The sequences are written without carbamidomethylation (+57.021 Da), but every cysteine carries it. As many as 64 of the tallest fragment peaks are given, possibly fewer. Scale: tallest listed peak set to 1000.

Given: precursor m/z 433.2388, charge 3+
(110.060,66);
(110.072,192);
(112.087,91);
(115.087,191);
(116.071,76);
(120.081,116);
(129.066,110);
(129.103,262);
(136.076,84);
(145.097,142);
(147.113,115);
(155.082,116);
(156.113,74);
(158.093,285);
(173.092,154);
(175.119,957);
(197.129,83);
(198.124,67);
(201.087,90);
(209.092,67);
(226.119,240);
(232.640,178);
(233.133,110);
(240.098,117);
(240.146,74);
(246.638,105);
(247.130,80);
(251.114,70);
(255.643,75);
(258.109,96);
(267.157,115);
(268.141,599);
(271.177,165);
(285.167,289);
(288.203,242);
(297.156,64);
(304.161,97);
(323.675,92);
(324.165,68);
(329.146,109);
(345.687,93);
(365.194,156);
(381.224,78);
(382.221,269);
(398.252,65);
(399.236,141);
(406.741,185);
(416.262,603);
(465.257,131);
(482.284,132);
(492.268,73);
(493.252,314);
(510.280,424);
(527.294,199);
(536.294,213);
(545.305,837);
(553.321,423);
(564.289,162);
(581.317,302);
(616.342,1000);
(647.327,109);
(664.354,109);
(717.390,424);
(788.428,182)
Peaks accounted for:
y1 +R: 175.119
y2 +I: 288.203
y3 +Q: 416.262
y4 +E: 545.305
y5 +A: 616.342
y6 +T: 717.390
y7 +A: 788.428
b2 +QR: 285.167
b3 +P: 382.221
b4 +Q: 510.280
b4^2+: 255.643
b5 +A: 581.317
y1-17: 158.093
y2-17: 271.177
y3-18: 398.252
y3-17: 399.236
y4-18: 527.294
b2-18: 267.157
b2-17: 268.141
b3-17: 365.194
b4-18: 492.268
b4-17: 493.252
b4-18^2+: 246.638
b4-17^2+: 247.130
b5-17: 564.289
b6-18: 664.354
a4: 482.284
a5: 553.321
int. AT-28: 145.097
int. AT-18: 155.082
int. AT: 173.092
int. PQ-28: 198.124
int. AE: 201.087
int. PQ: 226.119
int. EQ-18: 240.098
int. EQ: 258.109
int. PQA: 297.156
int. AEQ: 329.146
R-17 immonium: 112.087
Interpretation: QRPQATAEQIR
Conf.: firm, 99%
Modified residues: none
Elemental formula: C53H92N20O18
Theoretical neutral mass: 1296.6898 Da
Precursor mass error: +3.6 ppm
Matched intensity: 77%

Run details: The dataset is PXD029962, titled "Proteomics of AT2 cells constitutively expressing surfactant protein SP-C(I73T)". The specimen is from Mus musculus. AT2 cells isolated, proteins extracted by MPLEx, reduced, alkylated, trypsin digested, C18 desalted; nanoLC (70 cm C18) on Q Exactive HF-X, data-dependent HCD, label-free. The sample: strain: C57BL/6J; material: isolated lung alveolar type 2 cells; genotype: wild type (WT/CreERT). The protease here was trypsin. Fragment ions were generated by HCD.